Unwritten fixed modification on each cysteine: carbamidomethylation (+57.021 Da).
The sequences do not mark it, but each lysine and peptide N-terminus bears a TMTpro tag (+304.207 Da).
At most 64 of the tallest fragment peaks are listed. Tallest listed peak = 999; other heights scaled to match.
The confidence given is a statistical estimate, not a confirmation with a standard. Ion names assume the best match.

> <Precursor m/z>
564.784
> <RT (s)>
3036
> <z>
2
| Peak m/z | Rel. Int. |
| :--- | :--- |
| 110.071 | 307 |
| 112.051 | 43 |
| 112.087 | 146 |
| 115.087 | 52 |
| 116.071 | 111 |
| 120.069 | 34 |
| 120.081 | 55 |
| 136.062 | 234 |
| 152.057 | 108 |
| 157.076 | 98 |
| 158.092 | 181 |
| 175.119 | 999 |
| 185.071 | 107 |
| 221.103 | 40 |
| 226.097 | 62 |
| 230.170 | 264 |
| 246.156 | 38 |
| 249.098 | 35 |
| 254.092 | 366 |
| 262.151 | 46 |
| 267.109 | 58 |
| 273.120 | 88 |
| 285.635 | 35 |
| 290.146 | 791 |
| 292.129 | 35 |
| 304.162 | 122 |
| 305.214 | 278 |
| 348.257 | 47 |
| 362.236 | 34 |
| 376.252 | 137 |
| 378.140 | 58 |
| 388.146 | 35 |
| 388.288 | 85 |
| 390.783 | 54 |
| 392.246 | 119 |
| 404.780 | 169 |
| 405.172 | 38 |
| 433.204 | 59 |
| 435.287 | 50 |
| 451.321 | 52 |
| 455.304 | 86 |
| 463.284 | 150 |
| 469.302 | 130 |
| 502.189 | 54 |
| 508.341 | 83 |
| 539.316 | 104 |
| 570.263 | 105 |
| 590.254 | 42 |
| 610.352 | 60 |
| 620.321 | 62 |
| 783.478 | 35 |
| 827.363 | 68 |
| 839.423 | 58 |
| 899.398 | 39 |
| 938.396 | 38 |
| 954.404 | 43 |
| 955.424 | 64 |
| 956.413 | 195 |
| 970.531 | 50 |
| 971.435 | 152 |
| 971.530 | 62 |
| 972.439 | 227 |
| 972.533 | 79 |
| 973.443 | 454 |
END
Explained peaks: 175.119 -> y1 | 290.146 -> y2 | 405.172 -> y3 | 590.254 -> y5 | 392.246 -> b1 | 539.316 -> b2 | 610.352 -> b3 | 839.423 -> b5 | 158.092 -> y1-NH3 | 273.120 -> y2-NH3 | 388.146 -> y3-NH3 | 502.189 -> y4-NH3 | 112.087 -> immonium R-NH3 | 120.081 -> immonium F | 305.214 -> whole tag
Ranking:
* SFANDDR 0.99
Modified residues: only the fixed ones; Chemical formula: C41[13C]7H74N12[15N]2O17; Theoretical neutral mass: 1127.5532 Da; Bond coverage: 6 of 6; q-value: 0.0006; Organism: Homo sapiens

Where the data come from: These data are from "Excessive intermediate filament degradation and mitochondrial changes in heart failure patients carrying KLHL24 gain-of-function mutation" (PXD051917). Sample species: Homo sapiens. Digestion was done with trypsin. Acquisition details: instrument Orbitrap Exploris 480, fragmentation HCD.